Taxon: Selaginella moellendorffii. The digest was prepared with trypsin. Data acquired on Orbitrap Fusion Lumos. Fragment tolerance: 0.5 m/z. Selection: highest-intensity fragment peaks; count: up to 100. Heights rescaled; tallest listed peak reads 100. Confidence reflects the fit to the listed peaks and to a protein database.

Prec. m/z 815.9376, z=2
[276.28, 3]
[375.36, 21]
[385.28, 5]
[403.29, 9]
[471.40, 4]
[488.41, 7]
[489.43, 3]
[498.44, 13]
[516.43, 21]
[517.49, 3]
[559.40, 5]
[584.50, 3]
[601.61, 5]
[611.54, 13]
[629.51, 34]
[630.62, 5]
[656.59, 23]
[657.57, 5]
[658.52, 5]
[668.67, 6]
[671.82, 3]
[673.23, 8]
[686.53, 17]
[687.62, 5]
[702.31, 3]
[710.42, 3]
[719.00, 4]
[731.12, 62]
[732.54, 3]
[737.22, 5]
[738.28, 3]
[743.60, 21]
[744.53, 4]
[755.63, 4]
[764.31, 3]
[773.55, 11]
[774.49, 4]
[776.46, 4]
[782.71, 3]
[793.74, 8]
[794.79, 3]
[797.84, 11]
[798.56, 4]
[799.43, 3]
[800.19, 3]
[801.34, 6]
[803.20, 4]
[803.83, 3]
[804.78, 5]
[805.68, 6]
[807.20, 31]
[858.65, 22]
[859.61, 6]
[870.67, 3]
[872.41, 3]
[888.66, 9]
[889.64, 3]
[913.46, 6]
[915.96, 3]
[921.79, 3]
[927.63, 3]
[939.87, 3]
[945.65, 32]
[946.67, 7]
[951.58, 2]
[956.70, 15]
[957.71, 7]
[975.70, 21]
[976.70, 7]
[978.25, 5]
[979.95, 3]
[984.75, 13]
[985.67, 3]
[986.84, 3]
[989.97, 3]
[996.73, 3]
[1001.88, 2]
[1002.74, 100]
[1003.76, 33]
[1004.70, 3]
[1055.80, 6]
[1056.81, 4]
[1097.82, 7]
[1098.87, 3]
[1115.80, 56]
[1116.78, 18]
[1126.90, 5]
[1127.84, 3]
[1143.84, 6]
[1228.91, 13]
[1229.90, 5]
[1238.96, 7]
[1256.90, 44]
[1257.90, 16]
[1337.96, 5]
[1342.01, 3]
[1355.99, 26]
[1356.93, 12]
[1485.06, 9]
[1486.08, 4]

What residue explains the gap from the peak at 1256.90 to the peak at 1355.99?
Here the gap is 99.09, a match for valine (V) with its residue mass of 99.07.

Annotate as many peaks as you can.
* 276.28 = y(2)
* 375.36 = y(3)
* 385.28 = b(4)-H2O
* 403.29 = b(4)
* 498.44 = b(5)-H2O
* 516.43 = b(5)
* 517.49 = b(5) isotope
* 601.61 = a(6)
* 611.54 = b(6)-H2O
* 629.51 = b(6)
* 630.62 = b(6) isotope
* 656.59 = y(6)
* 657.57 = y(6) isotope
* 686.53 = b(7)
* 687.62 = b(7) isotope
* 743.60 = y(7)
* 744.53 = y(7) isotope
* 755.63 = b(8)-H2O
* 773.55 = b(8)
* 774.49 = b(8) isotope
* 807.20 = prec-H2O^2
* 858.65 = y(8)
* 859.61 = y(8) isotope
* 870.67 = b(9)-H2O
* 888.66 = b(9)
* 889.64 = b(9) isotope
* 927.63 = y(9)-H2O
* 945.65 = y(9)
* 946.67 = y(9) isotope
* 975.70 = b(10)
* 976.70 = b(10) isotope
* 984.75 = y(10)-H2O
* 1002.74 = y(10)
* 1003.76 = y(10) isotope
* 1097.82 = y(11)-H2O
* 1098.87 = y(11)-H2O isotope
* 1115.80 = y(11)
* 1116.78 = y(11) isotope
* 1143.84 = b(12)
* 1228.91 = y(12)
* 1229.90 = y(12) isotope
* 1256.90 = b(13)
* 1257.90 = b(13) isotope
* 1337.96 = b(14)-H2O
* 1342.01 = y(13)
* 1355.99 = b(14)
* 1356.93 = b(14) isotope
* 1485.06 = b(15)
* 1486.08 = b(15) isotope

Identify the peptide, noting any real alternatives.
#1 SAMLILGSDSPAIVEK	0.99